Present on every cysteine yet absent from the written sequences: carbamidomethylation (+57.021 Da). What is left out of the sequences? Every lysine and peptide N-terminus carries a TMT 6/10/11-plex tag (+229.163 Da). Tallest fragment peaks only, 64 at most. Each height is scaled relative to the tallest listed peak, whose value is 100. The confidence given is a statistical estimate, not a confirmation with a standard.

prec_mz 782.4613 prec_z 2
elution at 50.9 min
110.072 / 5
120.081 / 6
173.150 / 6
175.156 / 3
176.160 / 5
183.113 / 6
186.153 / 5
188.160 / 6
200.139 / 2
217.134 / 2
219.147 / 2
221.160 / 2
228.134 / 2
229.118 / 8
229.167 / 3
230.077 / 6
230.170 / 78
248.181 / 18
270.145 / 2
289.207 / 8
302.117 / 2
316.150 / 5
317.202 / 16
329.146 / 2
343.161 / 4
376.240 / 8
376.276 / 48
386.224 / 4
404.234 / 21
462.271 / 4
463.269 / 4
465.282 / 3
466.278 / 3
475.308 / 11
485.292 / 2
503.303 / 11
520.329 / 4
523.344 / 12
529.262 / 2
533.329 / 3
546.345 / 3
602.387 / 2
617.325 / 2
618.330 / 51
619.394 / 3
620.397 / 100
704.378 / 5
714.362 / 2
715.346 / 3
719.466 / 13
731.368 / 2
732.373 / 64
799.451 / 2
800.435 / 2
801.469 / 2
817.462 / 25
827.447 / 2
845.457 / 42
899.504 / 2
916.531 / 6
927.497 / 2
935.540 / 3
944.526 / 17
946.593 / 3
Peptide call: SSVDNLVPFK (very strong)
Chemical formula: C66[13C]8H120N14[15N]2O20; Monoisotopic mass: 1562.9074 Da; Bond coverage: 9 of 9; Source protein: protein disulfide-isomerase (PF3D7_1134100, Q8II23); Residues: 395-404; Precursor neutral mass: 1562.908 Da; Stretches of unproven order: none
Explained peaks:
110.072 / 5 <?>
120.081 / 6 <F immonium>
173.150 / 6 <?>
175.156 / 3 <?>
176.160 / 5 <?>
183.113 / 6 <?>
186.153 / 5 <?>
188.160 / 6 <?>
200.139 / 2 <internal NL-CO>
217.134 / 2 <?>
219.147 / 2 <?>
221.160 / 2 <?>
228.134 / 2 <internal NL>
229.118 / 8 <?>
229.167 / 3 <?>
230.077 / 6 <internal DN>
230.170 / 78 <intact tag>
248.181 / 18 <?>
270.145 / 2 <?>
289.207 / 8 <a(1)+>
302.117 / 2 <?>
316.150 / 5 <?>
317.202 / 16 <b(1)+>
329.146 / 2 <internal VDN>
343.161 / 4 <internal DNL>
376.240 / 8 <a(2)+>
376.276 / 48 <y(1)+>
386.224 / 4 <b(2)-H2O+>
404.234 / 21 <b(2)+>
462.271 / 4 <?>
463.269 / 4 <?>
465.282 / 3 <y(6)-NH3++>
466.278 / 3 <?>
475.308 / 11 <a(3)+>
485.292 / 2 <b(3)-H2O+>
503.303 / 11 <b(3)+>
520.329 / 4 <?>
523.344 / 12 <y(2)+>
529.262 / 2 <?>
533.329 / 3 <?>
546.345 / 3 <?>
602.387 / 2 <y(3)-H2O+>
617.325 / 2 <?>
618.330 / 51 <b(4)+>
619.394 / 3 <?>
620.397 / 100 <y(3)+>
704.378 / 5 <a(5)+>
714.362 / 2 <b(5)-H2O+>
715.346 / 3 <b(5)-NH3+>
719.466 / 13 <y(4)+>
731.368 / 2 <?>
732.373 / 64 <b(5)+>
799.451 / 2 <?>
800.435 / 2 <?>
801.469 / 2 <?>
817.462 / 25 <a(6)+>
827.447 / 2 <b(6)-H2O+>
845.457 / 42 <b(6)+>
899.504 / 2 <?>
916.531 / 6 <a(7)+>
927.497 / 2 <b(7)-NH3+>
935.540 / 3 <?>
944.526 / 17 <b(7)+>
946.593 / 3 <y(6)+>

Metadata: The origin of the sample is Plasmodium falciparum. The enzyme used for digestion was trypsin. Fragment spectra were generated by HCD and measured on Q Exactive.